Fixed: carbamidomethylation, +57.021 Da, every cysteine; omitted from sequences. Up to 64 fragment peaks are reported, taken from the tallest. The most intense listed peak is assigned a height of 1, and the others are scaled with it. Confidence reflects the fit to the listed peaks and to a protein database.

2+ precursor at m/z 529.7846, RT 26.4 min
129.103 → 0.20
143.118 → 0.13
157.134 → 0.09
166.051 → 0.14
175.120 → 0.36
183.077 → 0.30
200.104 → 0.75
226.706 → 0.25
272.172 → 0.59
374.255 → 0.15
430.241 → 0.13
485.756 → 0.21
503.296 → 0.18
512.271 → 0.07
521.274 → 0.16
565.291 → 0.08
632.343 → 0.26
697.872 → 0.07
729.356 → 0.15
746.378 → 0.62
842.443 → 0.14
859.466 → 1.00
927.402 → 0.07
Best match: AQLNEEAKR, probability 99%
PTMs: none | Chemical formula: C43H75N15O16 | Calculated monoisotopic mass: 1057.5516 Da | Precursor mass error: +2.9 ppm | Share of listed intensity explained: 72% | Bond coverage: 6 of 8 | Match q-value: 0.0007 | Protein match: FACT complex subunit SPT16 (SUPT16H, Q9Y5B9) | Residues: 483-491 | Precursor neutral mass: 1057.555 Da | Order not fixed by the main ion series: A1-Q2, A7-K8
Peak annotations:
175.120 y_1+
183.077 b_2-NH3+
200.104 b_2+
374.255 y_3+
430.241 y_7++
485.756 y_8-NH3++
503.296 y_4+
521.274 parent-NH3++
632.343 y_5+
729.356 y_6-NH3+
746.378 y_6+
842.443 y_7-NH3+
859.466 y_7+

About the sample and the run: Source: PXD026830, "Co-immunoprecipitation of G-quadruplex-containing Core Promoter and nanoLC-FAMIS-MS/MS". The sample derives from Homo sapiens. Digestion enzyme: trypsin. Acquisition details: instrument Orbitrap Exploris 480, fragmentation HCD.